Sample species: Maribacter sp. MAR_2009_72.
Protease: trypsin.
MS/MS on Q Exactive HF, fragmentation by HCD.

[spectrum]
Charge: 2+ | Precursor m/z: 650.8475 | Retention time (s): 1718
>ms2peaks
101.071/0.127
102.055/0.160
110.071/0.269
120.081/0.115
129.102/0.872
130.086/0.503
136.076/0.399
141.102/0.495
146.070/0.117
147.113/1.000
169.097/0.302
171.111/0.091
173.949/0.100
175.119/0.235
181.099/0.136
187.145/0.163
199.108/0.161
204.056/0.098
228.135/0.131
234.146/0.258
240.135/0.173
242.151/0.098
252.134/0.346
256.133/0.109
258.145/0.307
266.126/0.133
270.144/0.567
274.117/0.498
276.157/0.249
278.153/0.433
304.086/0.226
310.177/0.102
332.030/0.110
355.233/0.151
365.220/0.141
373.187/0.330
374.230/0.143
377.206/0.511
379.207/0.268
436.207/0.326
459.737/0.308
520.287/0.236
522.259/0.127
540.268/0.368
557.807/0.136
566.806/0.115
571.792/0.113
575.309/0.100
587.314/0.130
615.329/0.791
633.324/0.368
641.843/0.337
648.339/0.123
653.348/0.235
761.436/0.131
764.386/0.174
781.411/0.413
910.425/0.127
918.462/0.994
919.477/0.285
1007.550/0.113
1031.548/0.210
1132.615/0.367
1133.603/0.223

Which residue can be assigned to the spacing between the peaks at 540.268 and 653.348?
gap=113.080; residue=leucine or isoleucine (L/I); residue mass=113.084

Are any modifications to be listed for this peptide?
Yes. What should be reported: deamidation on Q10.

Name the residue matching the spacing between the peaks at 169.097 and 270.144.
The peaks are 101.047 apart, matching threonine (T) with residue mass 101.048.

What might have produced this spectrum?
- APTLHQIYTQ(+0.98)K	confident, 99%

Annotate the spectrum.
ion	m/z
y1+	147.113
y2+	276.157
y3+	377.206
y4+	540.268
y5+	653.348
y6+	781.411
y7+	918.462
y7++	459.737
y8+	1031.548
y9+	1132.615
y9++	566.806
y10++	615.329
b2+	169.097
b3+	270.144
b5+	520.287
b6+	648.339
b7+	761.436
y1-H2O+	129.102
y1-NH3+	130.086
y2-H2O+	258.145
y4-H2O+	522.259
y6-NH3+	764.386
y9-H2O++	557.807
b3-H2O+	252.134
b4-H2O+	365.220
b9-H2O+	1007.550
a2+	141.102
a3+	242.151
prec-H2O++	641.843
int PT-CO	171.111
int PT-H2O	181.099
int PT	199.108
int HQ	266.126
int LHQ	379.207
Imm-Q	101.071
Imm-H	110.071
Imm-Y	136.076

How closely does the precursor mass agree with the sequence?
Error in ppm: -1.4 (calculated m/z 650.8484).